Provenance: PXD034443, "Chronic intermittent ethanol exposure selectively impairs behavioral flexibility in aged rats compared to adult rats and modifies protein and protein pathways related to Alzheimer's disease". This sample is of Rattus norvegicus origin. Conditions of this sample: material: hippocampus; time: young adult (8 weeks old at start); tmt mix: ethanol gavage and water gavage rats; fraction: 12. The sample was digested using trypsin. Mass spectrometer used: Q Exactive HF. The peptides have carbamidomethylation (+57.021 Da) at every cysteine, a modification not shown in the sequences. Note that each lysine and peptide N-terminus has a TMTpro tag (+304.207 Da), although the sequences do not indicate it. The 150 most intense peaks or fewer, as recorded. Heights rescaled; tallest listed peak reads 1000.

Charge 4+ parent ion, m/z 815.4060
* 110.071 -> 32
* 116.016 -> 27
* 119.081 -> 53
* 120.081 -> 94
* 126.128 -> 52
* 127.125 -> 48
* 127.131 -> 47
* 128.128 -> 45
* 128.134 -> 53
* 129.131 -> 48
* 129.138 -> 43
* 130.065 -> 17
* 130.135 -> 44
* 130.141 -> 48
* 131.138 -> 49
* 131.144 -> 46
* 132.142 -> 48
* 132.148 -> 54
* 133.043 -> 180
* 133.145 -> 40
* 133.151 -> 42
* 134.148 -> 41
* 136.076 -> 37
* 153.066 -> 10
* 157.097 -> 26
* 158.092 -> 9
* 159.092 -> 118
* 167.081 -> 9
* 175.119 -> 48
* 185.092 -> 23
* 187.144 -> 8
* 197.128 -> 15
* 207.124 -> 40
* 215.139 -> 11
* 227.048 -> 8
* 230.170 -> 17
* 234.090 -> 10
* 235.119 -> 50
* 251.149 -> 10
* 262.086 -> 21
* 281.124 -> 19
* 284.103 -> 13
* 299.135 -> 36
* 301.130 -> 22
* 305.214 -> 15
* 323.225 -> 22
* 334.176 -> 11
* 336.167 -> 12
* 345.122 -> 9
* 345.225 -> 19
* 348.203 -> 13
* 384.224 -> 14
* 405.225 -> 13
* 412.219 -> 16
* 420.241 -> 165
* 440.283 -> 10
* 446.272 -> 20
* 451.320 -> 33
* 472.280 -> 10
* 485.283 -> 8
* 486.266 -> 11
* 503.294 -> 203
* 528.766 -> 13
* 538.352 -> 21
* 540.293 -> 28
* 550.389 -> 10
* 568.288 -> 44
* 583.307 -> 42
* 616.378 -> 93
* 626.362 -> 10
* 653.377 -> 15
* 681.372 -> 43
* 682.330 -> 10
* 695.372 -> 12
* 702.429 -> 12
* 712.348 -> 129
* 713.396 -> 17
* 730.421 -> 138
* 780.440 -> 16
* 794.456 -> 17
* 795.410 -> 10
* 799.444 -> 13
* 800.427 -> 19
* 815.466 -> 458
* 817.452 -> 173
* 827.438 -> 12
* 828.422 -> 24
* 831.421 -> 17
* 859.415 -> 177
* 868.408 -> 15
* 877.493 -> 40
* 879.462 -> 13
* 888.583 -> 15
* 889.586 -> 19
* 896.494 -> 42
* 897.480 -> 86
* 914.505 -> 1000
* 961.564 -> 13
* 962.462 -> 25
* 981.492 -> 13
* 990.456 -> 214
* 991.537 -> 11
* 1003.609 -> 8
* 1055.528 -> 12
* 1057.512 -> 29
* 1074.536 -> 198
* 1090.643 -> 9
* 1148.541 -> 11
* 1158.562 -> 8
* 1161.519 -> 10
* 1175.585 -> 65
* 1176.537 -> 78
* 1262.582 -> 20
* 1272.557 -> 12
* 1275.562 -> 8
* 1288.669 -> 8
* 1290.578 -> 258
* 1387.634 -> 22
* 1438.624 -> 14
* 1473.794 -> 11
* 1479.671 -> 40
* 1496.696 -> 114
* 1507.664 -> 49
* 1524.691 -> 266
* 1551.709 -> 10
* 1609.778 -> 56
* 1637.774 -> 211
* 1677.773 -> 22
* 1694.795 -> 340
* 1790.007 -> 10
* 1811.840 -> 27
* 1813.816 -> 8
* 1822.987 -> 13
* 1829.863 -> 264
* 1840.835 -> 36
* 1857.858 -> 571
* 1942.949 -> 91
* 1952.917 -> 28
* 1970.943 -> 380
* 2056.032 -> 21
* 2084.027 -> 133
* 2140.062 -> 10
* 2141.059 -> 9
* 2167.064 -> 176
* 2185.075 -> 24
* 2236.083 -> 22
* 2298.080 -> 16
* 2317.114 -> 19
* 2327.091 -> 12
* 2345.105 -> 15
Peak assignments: y9 = 914.505; b12 = 1857.858; b13 = 1970.943; b11 = 1694.795; b9 = 1524.691; a12 = 1829.863; b7 = 1290.578; b5 = 990.456; b10 = 1637.774; y5 = 503.294; y10 = 1074.536; imm C(cam) = 133.043; b4 = 859.415; b15-18 = 2167.064; y8 = 817.452; b1 = 420.241; y7 = 730.421; b14 = 2084.027; b3 = 712.348; imm W = 159.092; a9 = 1496.696; imm F = 120.081; y6 = 616.378; a13 = 1942.949; y9-17 = 897.480; b6 = 1176.537; y11 = 1175.585; a10 = 1609.778; reporter ion = 132.148; reporter ion = 128.134; reporter ion = 126.128; int. PH = 235.119; b9-17 = 1507.664; reporter ion = 131.138; reporter ion = 129.131; reporter ion = 127.125; reporter ion = 130.141; y1 = 175.119; reporter ion = 132.142; reporter ion = 127.131; reporter ion = 131.144; reporter ion = 128.128; int. PHLGY = 568.288; reporter ion = 130.135; int. PHLGYI = 681.372; reporter ion = 129.138; b2 = 583.307; y9-18 = 896.494; reporter ion = 133.151; reporter ion = 134.148; int. PH-28 = 207.124; reporter ion = 133.145; imm Y = 136.076; int. PSN = 299.135; b12-17 = 1840.835; imm H = 110.071; y10-17 = 1057.512; b13-18 = 1952.917; int. PS-28 = 157.097; a5 = 962.462; b15 = 2185.075; int. PS = 185.092; b8 = 1387.634; b11-17 = 1677.773; int. WN = 301.130; a14 = 2056.032; int. TC = 262.086; a7 = 1262.582; y4 = 446.272; y3 = 345.225; y8-17 = 800.427; a16 = 2317.114; int. PSN-18 = 281.124; a4 = 831.421; y7-17 = 713.396; int. PSNL = 412.219; whole tag = 305.214; b16 = 2345.105; int. LT-18 = 197.128; y8-18 = 799.444; y10-18^2+ = 528.766; int. PHL = 348.203; int. PHLG = 405.225; b16-18 = 2327.091; b7-18 = 1272.557; y5-17 = 486.266; a6 = 1148.541; int. LGY = 334.176; int. LT = 215.139; int. TC-28 = 234.090; int. HL = 251.149; int. CPS = 345.122; int. PS-18 = 167.081; y1-17 = 158.092; y5-18 = 485.283; y12 = 1288.669; int. LT-28 = 187.144; y11-17 = 1158.562
Possible identities: {"N[Deamidated]YEFMWNPHLGYILTCPSNLGTGLR": "secure, 99%"}
PTMs: deamidation on N1
Elemental formula: C142[13C]7H221N35[15N]2O41S2
Error: -0.4 ppm
Matched intensity: 86%
Backbone bonds with an ion: 23 of 24
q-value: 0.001
Species: Rattus norvegicus
Observed mass: 3257.595 Da